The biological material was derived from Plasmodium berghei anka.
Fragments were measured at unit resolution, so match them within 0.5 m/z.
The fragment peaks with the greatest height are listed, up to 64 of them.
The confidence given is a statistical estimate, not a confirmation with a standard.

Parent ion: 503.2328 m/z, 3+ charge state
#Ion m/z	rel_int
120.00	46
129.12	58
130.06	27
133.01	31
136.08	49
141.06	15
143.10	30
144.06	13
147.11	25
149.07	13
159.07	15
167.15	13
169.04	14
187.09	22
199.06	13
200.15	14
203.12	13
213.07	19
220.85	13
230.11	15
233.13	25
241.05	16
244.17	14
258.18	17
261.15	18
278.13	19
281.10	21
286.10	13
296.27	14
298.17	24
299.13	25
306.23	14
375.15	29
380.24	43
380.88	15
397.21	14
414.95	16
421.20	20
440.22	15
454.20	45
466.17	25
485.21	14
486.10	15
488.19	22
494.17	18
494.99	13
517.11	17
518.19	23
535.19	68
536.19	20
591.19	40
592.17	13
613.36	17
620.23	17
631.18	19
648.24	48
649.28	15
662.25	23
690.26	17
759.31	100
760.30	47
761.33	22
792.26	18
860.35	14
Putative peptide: C(cam)PYNLTPAHC(cam)FK
Estimated confidence: 0.99
Mods: carbamidomethylation on C1 and carbamidomethylation on C10
Molecular formula: C67H98N18O18S2
Bonds covered: 8 of 11
Measured neutral mass: 1506.677 Da
Order not fixed by the main ion series: C1-Y3, C10-F11
Matched peaks: 147.11 = y1, 454.20 = y3, 591.19 = y4, 296.27 = y4 2+, 662.25 = y5, 759.31 = y6, 380.24 = y6 2+, 860.35 = y7, 421.20 = b3, 535.19 = b4, 648.24 = b5, 375.15 = b6 2+, 129.12 = y1-H2O, 517.11 = b4-H2O, 631.18 = b5-NH3, 133.01 = a1, 230.11 = a2, 620.23 = a5, 120.00 = imm(F), 136.08 = imm(Y), 536.19 = b4 M+1, 592.17 = y4 M+1, 649.28 = b5 M+1, 760.30 = y6 M+1